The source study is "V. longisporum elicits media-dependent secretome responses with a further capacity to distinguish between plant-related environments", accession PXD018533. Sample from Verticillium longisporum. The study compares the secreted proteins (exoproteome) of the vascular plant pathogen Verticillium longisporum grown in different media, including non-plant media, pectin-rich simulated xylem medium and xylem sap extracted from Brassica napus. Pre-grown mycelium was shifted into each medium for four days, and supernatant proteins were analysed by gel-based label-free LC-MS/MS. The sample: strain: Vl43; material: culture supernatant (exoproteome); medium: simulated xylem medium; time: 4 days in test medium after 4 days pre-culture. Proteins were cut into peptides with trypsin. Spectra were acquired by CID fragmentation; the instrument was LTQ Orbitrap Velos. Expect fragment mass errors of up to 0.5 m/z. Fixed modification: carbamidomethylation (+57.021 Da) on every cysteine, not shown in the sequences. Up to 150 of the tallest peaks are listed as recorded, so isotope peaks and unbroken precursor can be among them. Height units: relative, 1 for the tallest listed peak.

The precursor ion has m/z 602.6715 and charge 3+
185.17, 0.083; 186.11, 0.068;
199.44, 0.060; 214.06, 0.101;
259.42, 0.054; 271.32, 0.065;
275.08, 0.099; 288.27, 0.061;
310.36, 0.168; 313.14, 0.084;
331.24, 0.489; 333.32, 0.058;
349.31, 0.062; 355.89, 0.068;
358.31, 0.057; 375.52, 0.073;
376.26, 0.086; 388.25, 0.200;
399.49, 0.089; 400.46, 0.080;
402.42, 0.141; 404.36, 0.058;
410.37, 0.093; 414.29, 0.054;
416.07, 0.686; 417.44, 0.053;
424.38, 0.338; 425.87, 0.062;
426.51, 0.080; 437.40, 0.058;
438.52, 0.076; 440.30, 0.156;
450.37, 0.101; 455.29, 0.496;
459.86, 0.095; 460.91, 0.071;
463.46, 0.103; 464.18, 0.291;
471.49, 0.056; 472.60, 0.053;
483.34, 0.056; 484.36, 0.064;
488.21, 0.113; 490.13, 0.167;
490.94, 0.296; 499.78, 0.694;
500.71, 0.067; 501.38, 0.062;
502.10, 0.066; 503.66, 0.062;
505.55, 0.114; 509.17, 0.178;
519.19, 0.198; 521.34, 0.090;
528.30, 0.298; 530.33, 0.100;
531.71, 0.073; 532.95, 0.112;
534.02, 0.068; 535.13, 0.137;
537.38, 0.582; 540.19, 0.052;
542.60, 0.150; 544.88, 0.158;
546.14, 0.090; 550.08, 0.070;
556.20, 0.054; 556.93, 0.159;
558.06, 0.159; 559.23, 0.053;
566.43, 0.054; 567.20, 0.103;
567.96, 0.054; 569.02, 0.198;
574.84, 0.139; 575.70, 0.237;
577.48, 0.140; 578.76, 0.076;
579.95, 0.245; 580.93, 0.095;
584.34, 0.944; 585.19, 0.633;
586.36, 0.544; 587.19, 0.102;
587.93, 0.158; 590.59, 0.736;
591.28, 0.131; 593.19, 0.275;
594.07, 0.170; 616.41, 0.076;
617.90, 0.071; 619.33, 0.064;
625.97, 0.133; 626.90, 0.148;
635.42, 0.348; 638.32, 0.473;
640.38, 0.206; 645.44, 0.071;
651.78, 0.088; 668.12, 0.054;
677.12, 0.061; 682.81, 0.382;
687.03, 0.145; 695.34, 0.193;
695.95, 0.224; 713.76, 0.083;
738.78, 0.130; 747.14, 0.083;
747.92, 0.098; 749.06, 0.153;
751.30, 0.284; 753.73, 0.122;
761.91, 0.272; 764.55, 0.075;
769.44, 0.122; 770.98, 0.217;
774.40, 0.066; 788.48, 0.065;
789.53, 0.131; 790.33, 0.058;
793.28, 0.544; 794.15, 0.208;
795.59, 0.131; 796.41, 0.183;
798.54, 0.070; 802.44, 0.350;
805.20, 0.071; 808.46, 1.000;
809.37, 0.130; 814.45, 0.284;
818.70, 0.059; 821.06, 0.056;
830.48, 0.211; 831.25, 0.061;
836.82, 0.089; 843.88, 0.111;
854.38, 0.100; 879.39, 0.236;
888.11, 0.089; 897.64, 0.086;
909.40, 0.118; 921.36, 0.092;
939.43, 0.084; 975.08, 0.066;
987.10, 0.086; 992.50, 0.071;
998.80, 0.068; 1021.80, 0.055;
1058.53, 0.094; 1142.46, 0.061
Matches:
- TTNVPLTSIAGLTINYK	0.99
Modifications: none | Error: -0.4 ppm | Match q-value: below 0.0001 | Measured neutral mass: 1804.993 Da | Stretches of unproven order: N3-V4, P5-L6, T7-S8
Peak assignments: y2 at 310.36; b4 at 416.07; y3 at 424.38; y8++ at 440.30; b9-H2O++ at 455.29; b9++ at 464.18; b10++ at 499.78; b11++ at 528.30; y4 at 537.38; y11++ at 590.59; b13++ at 635.42; y5 at 638.32; b14-H2O++ at 682.81; y13++ at 695.95; b15++ at 749.06; y6 at 751.30; y15++ at 802.44; y7 at 808.46; y7 isotope at 809.37; b8 at 814.45; b16++ at 830.48; y8 at 879.39; y9 at 992.50